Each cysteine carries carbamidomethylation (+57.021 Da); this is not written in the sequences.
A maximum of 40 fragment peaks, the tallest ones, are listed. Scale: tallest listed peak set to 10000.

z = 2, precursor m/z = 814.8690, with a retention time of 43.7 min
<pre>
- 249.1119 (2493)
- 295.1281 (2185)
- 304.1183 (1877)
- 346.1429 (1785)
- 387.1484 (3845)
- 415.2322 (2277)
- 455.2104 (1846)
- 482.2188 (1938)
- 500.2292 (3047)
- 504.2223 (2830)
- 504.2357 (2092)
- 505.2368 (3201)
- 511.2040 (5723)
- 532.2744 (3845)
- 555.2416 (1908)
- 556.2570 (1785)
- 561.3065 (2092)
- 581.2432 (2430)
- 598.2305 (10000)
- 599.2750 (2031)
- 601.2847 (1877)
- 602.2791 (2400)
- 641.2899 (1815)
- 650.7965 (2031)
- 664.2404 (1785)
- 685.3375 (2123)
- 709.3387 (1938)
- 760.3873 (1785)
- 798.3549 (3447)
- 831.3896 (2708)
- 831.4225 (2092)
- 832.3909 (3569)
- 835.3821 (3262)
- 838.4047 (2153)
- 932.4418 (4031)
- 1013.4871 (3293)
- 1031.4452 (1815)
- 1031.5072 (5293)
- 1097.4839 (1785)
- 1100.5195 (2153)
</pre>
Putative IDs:
1. LAAEDPSFTVSTDFE (90%)
Modifications: none
Chemical formula: C72H105N15O28
Precursor mass error: -1.2 ppm
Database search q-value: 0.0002
From protein: Elongation factor G (fusA, B8H414)
Protein positions: 431-445
Termini: one end was not made by the enzyme
Residues the ladder does not order: L1-D5, P6-F8, T12-D13, F14-E15
Peak assignments:
295.1281,y2
511.2040,y4
598.2305,y5
798.3549,y7
500.2292,b5
831.3896,b8
932.4418,b9
1031.5072,b10
482.2188,b5-H2O
1013.4871,b10-H2O
1100.5195,b11-H2O
387.1484,AAED internal
532.2744,PSFTV internal

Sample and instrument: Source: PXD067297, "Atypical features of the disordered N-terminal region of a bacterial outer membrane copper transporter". The sample was taken from Caulobacter vibrioides NA1000. Conditions of this sample: strain: NA1000; medium: PYE. Digest: trypsin. The data come from timsTOF Pro.